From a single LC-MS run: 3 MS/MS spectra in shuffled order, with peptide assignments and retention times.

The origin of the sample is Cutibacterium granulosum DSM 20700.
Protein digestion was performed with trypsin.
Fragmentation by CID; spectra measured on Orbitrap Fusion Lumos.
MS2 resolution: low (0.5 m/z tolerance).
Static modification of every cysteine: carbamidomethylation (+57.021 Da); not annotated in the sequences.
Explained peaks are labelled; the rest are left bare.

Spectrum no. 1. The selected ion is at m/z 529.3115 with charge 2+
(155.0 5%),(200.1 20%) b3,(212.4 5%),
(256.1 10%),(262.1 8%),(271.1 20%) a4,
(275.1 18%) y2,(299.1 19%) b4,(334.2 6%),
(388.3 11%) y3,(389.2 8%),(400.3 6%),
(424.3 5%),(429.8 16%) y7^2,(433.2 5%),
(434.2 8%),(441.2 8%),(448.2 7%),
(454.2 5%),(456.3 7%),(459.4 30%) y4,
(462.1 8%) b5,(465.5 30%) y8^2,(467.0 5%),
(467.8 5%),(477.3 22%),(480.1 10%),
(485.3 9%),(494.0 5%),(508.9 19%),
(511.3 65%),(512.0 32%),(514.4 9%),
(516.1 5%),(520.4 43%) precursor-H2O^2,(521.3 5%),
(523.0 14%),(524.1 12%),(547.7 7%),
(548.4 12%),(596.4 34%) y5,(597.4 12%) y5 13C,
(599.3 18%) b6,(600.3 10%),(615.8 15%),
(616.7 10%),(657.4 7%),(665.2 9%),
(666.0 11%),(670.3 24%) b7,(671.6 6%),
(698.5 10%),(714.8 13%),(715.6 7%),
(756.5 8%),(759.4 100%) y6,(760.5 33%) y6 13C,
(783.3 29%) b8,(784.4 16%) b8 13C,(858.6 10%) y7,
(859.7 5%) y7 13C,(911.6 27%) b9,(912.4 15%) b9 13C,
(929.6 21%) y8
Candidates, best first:
- GAAVYHALKK [0.99]
Eluted at 19.5 min

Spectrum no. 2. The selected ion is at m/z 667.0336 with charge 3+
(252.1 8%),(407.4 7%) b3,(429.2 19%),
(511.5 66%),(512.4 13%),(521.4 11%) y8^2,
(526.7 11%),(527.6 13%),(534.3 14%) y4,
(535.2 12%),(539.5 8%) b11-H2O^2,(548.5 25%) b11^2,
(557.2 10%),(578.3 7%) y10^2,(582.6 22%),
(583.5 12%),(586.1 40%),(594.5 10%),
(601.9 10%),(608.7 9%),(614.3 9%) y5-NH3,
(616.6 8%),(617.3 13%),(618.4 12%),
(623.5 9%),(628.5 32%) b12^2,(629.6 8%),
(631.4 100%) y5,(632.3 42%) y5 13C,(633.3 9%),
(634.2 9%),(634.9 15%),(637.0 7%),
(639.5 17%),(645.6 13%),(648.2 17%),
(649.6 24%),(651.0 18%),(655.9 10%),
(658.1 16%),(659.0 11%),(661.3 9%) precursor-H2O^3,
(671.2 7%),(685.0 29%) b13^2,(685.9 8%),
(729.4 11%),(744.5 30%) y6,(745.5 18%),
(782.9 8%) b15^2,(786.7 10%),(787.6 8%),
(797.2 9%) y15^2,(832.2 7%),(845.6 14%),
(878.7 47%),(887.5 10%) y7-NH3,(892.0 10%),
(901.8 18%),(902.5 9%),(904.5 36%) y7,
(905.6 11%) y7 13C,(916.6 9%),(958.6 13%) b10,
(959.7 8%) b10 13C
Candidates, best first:
- IHRPGIAVGGHCIPVYPR [0.99]
Eluted at 29.4 min

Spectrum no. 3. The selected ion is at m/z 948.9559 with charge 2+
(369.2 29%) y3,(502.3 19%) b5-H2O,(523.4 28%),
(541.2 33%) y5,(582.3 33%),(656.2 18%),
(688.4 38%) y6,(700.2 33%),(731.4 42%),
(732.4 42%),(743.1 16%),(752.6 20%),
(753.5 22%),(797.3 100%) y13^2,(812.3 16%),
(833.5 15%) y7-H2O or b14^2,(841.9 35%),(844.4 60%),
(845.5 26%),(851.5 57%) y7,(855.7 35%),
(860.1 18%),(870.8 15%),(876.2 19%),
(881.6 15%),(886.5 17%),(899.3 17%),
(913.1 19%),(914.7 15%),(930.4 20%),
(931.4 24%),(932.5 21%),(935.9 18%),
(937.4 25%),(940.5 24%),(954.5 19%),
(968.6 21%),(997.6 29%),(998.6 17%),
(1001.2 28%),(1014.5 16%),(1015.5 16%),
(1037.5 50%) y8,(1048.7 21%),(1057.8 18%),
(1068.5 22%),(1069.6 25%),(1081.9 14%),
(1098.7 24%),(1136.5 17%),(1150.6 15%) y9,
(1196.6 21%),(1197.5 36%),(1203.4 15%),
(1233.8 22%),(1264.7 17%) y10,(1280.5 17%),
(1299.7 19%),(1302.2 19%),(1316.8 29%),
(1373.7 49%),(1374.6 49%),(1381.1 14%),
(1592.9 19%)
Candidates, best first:
- VGFTDLNLWYFGDHGR [0.99]
Eluted at 69.1 min